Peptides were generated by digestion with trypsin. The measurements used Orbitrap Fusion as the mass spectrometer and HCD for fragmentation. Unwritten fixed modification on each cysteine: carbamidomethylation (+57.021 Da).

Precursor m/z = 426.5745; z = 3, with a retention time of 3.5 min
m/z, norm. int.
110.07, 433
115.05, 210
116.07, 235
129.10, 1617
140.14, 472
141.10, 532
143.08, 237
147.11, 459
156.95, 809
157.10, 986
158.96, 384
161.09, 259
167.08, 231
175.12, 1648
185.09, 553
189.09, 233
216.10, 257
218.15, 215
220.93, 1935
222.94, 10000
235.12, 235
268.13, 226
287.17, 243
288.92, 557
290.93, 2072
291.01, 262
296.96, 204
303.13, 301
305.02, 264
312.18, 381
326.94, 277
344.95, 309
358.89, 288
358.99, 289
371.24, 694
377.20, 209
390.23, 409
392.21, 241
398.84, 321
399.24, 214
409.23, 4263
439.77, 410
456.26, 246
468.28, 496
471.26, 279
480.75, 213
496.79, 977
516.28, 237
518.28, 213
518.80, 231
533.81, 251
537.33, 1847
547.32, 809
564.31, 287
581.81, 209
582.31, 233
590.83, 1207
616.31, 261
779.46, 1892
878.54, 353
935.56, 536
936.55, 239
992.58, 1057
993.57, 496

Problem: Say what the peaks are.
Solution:
mz,ion
409.23,y3
779.46,y5
537.33,y4
175.12,y1
590.83,y10^2
992.58,y8
157.10,a2
496.79,y8^2
547.32,y9^2
371.24,int(K(+114.04)K)
185.09,b2
935.56,y7
468.28,y7^2
110.07,imm. H
439.77,y6^2
390.23,y5^2
312.18,y2
303.13,int(STGG)
161.09,int(ST-CO)
216.10,int(TGG)
456.26,int(GGVK(+114.04))
392.21,y3-NH3
235.12,int(PH)
582.31,y10-NH3^2
189.09,int(ST)
167.08,b2-H2O
268.13,b3-H2O
399.24,int(GVK(+114.04))
115.05,int(GG)

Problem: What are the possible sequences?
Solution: PSTGGVK(+114.04)KPHR (prob. 98%)

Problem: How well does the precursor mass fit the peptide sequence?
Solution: With a calculated m/z of 426.5739, the error comes to +1.3 ppm.

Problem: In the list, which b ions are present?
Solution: b2.